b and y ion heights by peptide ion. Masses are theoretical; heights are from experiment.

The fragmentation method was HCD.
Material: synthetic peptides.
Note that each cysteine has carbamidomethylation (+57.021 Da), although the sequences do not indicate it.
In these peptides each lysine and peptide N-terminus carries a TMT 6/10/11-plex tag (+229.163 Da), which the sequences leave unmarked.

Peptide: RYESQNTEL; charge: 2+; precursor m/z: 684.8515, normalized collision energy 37
	mz 132.102 intens 0.10 <y1>
	mz 261.145 intens 0.04 <y2>
	mz 362.192 intens 0.03 <y3>
	mz 383.208 intens 0.08 <b4++>
	mz 386.271 intens 0.10 <b1>
	mz 447.238 intens 0.34 <b5++>
	mz 504.259 intens 0.88 <b6++>
	mz 549.335 intens 0.03 <b2>
	mz 554.783 intens 0.63 <b7++>
	mz 619.304 intens 1.00 <b8++>
	mz 678.377 intens 0.14 <b3>
	mz 765.409 intens 0.07 <b4>
	mz 893.468 intens 0.16 <b5>
	mz 1007.511 intens 0.23 <b6>
	mz 1108.558 intens 0.06 <b7>
	mz 1237.601 intens 0.04 <b8>

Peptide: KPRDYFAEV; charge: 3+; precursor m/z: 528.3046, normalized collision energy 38
	mz 118.086 intens 0.51 <y1>
	mz 247.129 intens 0.05 <y2>
	mz 294.218 intens 0.14 <b1++>
	mz 420.795 intens 0.06 <b3++>
	mz 478.308 intens 0.60 <b4++>
	mz 559.840 intens 0.31 <b5++>
	mz 587.428 intens 0.10 <b1>
	mz 633.374 intens 0.97 <b6++>
	mz 668.893 intens 1.00 <b7++>
	mz 733.414 intens 0.71 <b8++>
	mz 996.479 intens 0.10 <y8>

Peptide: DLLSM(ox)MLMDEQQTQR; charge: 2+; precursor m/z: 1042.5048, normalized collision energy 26
	mz 175.119 intens 0.21 <y1>
	mz 303.178 intens 0.08 <y2>
	mz 345.197 intens 0.56 <b1>
	mz 404.225 intens 0.13 <y3>
	mz 458.281 intens 0.43 <b2>
	mz 532.284 intens 0.08 <y4>
	mz 571.365 intens 0.76 <b3>
	mz 658.397 intens 0.26 <b4>
	mz 660.342 intens 0.33 <y5>
	mz 789.385 intens 1.00 <y6>
	mz 805.433 intens 0.14 <b5>
	mz 904.412 intens 0.22 <y7>
	mz 936.473 intens 0.14 <b6>
	mz 1035.452 intens 0.43 <y8>
	mz 1049.557 intens 0.22 <b7>
	mz 1148.536 intens 0.14 <y9>
	mz 1180.598 intens 0.09 <b8>
	mz 1279.577 intens 0.09 <y10>
	mz 1295.625 intens 0.24 <b9>
	mz 1424.667 intens 0.05 <b10>
	mz 1426.612 intens 0.05 <y11>
	mz 1513.644 intens 0.08 <y12>
	mz 1626.728 intens 0.02 <y13>

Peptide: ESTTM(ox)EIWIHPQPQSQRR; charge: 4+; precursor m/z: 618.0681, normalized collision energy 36
	mz 175.119 intens 0.53 <y1>
	mz 359.213 intens 0.07 <b1>
	mz 378.536 intens 0.10 <y9+++>
	mz 386.215 intens 0.07 <y6++>
	mz 446.245 intens 0.04 <b2>
	mz 450.244 intens 0.07 <y7++>
	mz 478.257 intens 0.07 <y11+++>
	mz 498.770 intens 0.88 <y8++>
	mz 546.311 intens 0.04 <y4>
	mz 547.292 intens 0.19 <b3>
	mz 567.300 intens 0.65 <y9++>
	mz 623.842 intens 0.44 <y10++>
	mz 648.340 intens 0.28 <b4>
	mz 716.881 intens 1.00 <y11++>
	mz 771.422 intens 0.28 <y6>
	mz 773.423 intens 0.33 <y12++>
	mz 795.376 intens 0.13 <b5>
	mz 837.945 intens 0.19 <y13++>
	mz 924.418 intens 0.37 <b6>
	mz 996.533 intens 0.15 <y8>
	mz 1037.502 intens 0.16 <b7>
	mz 1223.582 intens 0.06 <b8>

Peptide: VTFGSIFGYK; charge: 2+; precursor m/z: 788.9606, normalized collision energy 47
	mz 329.239 intens 1.00 <b1>
	mz 376.276 intens 0.50 <y1>
	mz 430.286 intens 0.58 <b2>
	mz 539.339 intens 0.19 <y2>
	mz 577.355 intens 0.20 <b3>
	mz 596.361 intens 0.30 <y3>
	mz 634.376 intens 0.40 <b4>
	mz 721.408 intens 0.51 <b5>
	mz 743.429 intens 0.21 <y4>
	mz 834.492 intens 0.08 <b6>
	mz 856.513 intens 0.04 <y5>
	mz 943.545 intens 0.03 <y6>
	mz 981.561 intens 0.02 <b7>
	mz 1000.567 intens 0.03 <y7>
	mz 1038.582 intens 0.05 <b8>

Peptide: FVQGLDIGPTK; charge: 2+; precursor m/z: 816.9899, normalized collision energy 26
	mz 376.276 intens 0.17 <y1>
	mz 377.239 intens 0.38 <b1>
	mz 476.307 intens 0.45 <b2>
	mz 574.376 intens 0.32 <y3>
	mz 579.340 intens 0.03 <y9++>
	mz 604.366 intens 0.34 <b3>
	mz 631.398 intens 0.69 <y4>
	mz 661.387 intens 0.10 <b4>
	mz 744.482 intens 0.88 <y5>
	mz 774.471 intens 0.25 <b5>
	mz 859.509 intens 0.31 <y6>
	mz 889.498 intens 1.00 <b6>
	mz 972.593 intens 0.08 <y7>
	mz 1002.582 intens 0.44 <b7>
	mz 1029.614 intens 0.40 <y8>
	mz 1059.604 intens 0.22 <b8>
	mz 1157.673 intens 0.30 <y9>
	mz 1256.741 intens 0.29 <y10>
	mz 1257.704 intens 0.17 <b10>

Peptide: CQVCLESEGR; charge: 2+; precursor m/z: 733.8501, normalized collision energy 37
	mz 175.119 intens 0.89 <y1>
	mz 232.140 intens 1.00 <y2>
	mz 361.183 intens 0.10 <y3>
	mz 390.201 intens 0.55 <b1>
	mz 448.215 intens 0.69 <y4>
	mz 518.259 intens 0.70 <b2>
	mz 577.258 intens 0.13 <y5>
	mz 617.328 intens 0.64 <b3>
	mz 690.342 intens 0.17 <y6>
	mz 777.359 intens 0.75 <b4>
	mz 850.372 intens 0.39 <y7>
	mz 890.443 intens 0.41 <b5>
	mz 949.441 intens 0.28 <y8>
	mz 1019.485 intens 0.58 <b6>
	mz 1077.499 intens 0.38 <y9>
	mz 1106.517 intens 0.18 <b7>
	mz 1235.560 intens 0.19 <b8>
	mz 1292.581 intens 0.26 <b9>

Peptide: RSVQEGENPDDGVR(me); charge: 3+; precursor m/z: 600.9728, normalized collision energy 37
	mz 189.135 intens 0.40 <y1>
	mz 193.639 intens 0.03 <b1++>
	mz 237.155 intens 0.06 <b2++>
	mz 286.690 intens 0.04 <b3++>
	mz 288.203 intens 0.02 <y2>
	mz 336.669 intens 0.35 <y6++>
	mz 345.224 intens 1.00 <y3>
	mz 350.719 intens 0.12 <b4++>
	mz 386.271 intens 0.02 <b1>
	mz 393.691 intens 0.02 <y7++>
	mz 415.240 intens 0.28 <b5++>
	mz 443.751 intens 0.19 <b6++>
	mz 460.251 intens 0.51 <y4>
	mz 473.303 intens 0.02 <b2>
	mz 508.272 intens 0.56 <b7++>
	mz 565.294 intens 0.74 <b8++>
	mz 572.372 intens 0.06 <b3>
	mz 575.278 intens 0.23 <y5>
	mz 613.820 intens 0.10 <b9++>
	mz 671.333 intens 0.36 <b10++>
	mz 672.331 intens 0.72 <y6>
	mz 700.430 intens 0.05 <b4>
	mz 728.847 intens 0.52 <b11++>
	mz 757.358 intens 0.29 <b12++>
	mz 786.374 intens 0.18 <y7>
	mz 806.892 intens 0.07 <b13++>
	mz 829.473 intens 0.05 <b5>
	mz 886.494 intens 0.05 <b6>
	mz 915.417 intens 0.04 <y8>
	mz 972.438 intens 0.13 <y9>
	mz 1015.537 intens 0.11 <b7>
	mz 1129.580 intens 0.11 <b8>
	mz 1328.608 intens 0.01 <y12>
	mz 1513.708 intens 0.01 <b12>